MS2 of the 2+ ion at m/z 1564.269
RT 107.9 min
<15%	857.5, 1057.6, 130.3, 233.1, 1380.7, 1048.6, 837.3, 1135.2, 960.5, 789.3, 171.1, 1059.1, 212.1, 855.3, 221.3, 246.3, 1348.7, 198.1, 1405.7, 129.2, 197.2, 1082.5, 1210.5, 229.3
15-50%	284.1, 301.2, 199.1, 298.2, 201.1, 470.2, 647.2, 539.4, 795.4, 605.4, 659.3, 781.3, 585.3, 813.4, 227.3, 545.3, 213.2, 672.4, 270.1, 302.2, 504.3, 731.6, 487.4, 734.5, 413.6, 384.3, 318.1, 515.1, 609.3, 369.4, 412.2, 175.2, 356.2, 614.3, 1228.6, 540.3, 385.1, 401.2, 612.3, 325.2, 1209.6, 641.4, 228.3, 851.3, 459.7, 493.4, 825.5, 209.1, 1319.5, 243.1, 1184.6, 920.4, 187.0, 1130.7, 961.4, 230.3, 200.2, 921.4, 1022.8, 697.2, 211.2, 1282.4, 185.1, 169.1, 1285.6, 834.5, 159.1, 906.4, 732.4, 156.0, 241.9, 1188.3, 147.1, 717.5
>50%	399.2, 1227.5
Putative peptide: LIAEPWDVGPGGYQVGNFPPLWTEWNGK
Probability: 90%
Mods: none
Calculated mass: 3126.5240 Da
Matched intensity: 26%
Bond coverage: 10 of 27
Species: Mycolicibacterium smegmatis
Measured neutral mass: 3126.523 Da
Order not shown by the fragments: E4-D7, V8-F18, P20-L21, T23-E24, N26-G27
Annotation: 129.2 [y1-H2O], 147.1 [y1], 159.1 [immonium W], 199.1 [a2], 209.1 [b2-H2O], 227.3 [b2], 270.1 [a3], 298.2 [b3], 301.2 [y3-NH3], 318.1 [y3], 399.2 [a4], 504.3 [y4], 734.5 [y6], 825.5 [b7], 906.4 [b8-H2O], 920.4 [y7], 1130.7 [y9], 1209.6 [y10-H2O or y22++], 1227.5 [y10], 1228.6 [y10 M+1]

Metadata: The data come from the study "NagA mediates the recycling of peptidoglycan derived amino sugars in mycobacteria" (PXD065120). Organism: Mycolicibacterium smegmatis. Sample conditions: material: whole cells; medium: Middlebrook 7H9; time: mid-exponential phase (OD600 0.8); genotype: wild type. Peptides were generated by digestion with trypsin. Data acquired on Orbitrap Fusion. Expect fragment mass errors of up to 0.5 m/z.